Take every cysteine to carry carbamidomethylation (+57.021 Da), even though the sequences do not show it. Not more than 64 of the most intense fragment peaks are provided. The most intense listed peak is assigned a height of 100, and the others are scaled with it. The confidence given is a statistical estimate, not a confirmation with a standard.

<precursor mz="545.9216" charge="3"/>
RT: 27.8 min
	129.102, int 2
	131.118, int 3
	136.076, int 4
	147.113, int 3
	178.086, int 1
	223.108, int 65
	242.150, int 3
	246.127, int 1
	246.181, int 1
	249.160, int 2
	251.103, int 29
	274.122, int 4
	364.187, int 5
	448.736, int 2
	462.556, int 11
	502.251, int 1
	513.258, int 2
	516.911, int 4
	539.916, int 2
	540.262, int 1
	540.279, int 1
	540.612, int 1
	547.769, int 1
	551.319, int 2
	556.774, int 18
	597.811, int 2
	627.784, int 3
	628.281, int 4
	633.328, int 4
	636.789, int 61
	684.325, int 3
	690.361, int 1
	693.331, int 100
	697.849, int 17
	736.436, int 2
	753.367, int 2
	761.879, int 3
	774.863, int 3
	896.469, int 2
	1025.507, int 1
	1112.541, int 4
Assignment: SYLCSECGKGFTVK 99%
Modifications: only the fixed ones
Molecular formula: C70H110N18O23S2
Calculated mass: 1634.7433 Da
Error: -0.2 ppm
Share of listed intensity explained: 89%
Bond coverage: 10 of 13
Precursor neutral mass: 1634.743 Da
Order taken from the database: G8-K9, G10-T12
Marked peaks:
y1	147.113
y2	246.181
y5	551.319
y7	736.436
y8	896.469
y8++	448.736
y9	1025.507
y9++	513.258
y10	1112.541
y10++	556.774
y11++	636.789
y12++	693.331
y12+++	462.556
y13++	774.863
y13+++	516.911
b2	251.103
b3	364.187
y1-H2O	129.102
y10-H2O++	547.769
y11-H2O++	627.784
y11-NH3++	628.281
y12-H2O++	684.325
a2	223.108
precursor-H2O+++	539.916
int LC-CO	246.127
int LC	274.122
immonium Y	136.076

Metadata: Experimental condition: run type: standard. Fragmentation: HCD. Sample: chemically synthesised peptides.